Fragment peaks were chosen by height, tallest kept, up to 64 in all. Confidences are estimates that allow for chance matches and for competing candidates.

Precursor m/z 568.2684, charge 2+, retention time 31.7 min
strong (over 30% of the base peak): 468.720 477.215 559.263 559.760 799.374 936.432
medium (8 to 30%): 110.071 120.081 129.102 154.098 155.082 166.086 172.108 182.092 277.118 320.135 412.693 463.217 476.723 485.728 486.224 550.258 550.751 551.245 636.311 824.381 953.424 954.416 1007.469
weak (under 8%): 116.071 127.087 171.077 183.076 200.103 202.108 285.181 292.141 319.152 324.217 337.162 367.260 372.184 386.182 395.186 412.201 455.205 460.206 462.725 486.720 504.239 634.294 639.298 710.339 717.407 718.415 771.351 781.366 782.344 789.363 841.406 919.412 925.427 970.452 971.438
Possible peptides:
1. QAHYRANEF - 0.99
Elemental formula: C50H70N16O15 | Theoretical neutral mass: 1134.5207 Da | Matched intensity: 77% | Backbone bonds with an ion: 6 of 8 | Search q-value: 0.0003 | Protein: Bile acid-CoA:amino acid N-acyltransferase (BAAT, Q14032) | Location: 47-55 | Neutral mass: 1134.522 Da | Order not fixed by the main ion series: R5-N7
Fragment ions:
ion	m/z
y1 +F	166.09
y5	636.31
y6 +Y	799.37
y7 +H	936.43
y7^2+	468.72
y8 +A	1007.47
y8^2+	504.24
b2 +QA	200.10
b3 +H	337.16
b7	841.41
b8 +E	970.45
b8^2+	485.73
y2-H2O	277.12
y6-H2O	781.37
y6-NH3	782.34
y7-NH3	919.41
y7-NH3^2+	460.21
b2-H2O	182.09
b2-NH3	183.08
b3-H2O	319.15
b3-NH3	320.14
b5-NH3	639.30
b6-NH3	710.34
b7-NH3	824.38
b7-H2O^2+	412.20
b7-NH3^2+	412.69
b8-NH3	953.42
b8-H2O^2+	476.72
b8-NH3^2+	477.22
a2	172.11
p-H2O^2+	559.26
p-NH3^2+	559.76
imm(H)	110.07
imm(F)	120.08

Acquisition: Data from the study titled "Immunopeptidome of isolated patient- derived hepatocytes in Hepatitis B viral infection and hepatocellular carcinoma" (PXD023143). Sample from Homo sapiens. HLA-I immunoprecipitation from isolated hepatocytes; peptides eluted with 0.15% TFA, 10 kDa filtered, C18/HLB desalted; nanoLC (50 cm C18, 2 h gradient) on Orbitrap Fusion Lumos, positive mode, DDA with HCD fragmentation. The sample: extract: HLA-I bound peptides (immunoprecipitation). Enzyme: none (no digestion step). Mass spectrometer: Orbitrap Fusion Lumos. Fragmentation method: HCD.